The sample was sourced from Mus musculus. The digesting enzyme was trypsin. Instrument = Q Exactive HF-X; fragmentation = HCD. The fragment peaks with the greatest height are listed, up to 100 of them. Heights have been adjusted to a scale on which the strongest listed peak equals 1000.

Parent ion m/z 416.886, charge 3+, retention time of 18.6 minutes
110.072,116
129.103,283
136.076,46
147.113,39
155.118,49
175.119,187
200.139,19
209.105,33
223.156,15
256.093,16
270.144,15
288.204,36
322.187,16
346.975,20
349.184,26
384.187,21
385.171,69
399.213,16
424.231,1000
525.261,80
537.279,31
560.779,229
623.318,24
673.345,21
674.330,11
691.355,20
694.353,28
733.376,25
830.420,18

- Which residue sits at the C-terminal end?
  R = arginine.

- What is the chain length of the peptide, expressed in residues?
  11 amino acid residues.

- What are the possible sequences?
  KASDPGRFTNR (99%)

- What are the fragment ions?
  y1 175.12
b2 200.14
b3-NH3 270.14
b4-H2O 384.19
b4-NH3 385.17
y7(2+) 424.23
y9(2+) 525.26
y4 537.28
y10(2+) 560.78
PGRFTN internal 673.35
y6-NH3 733.38
y7-NH3 830.42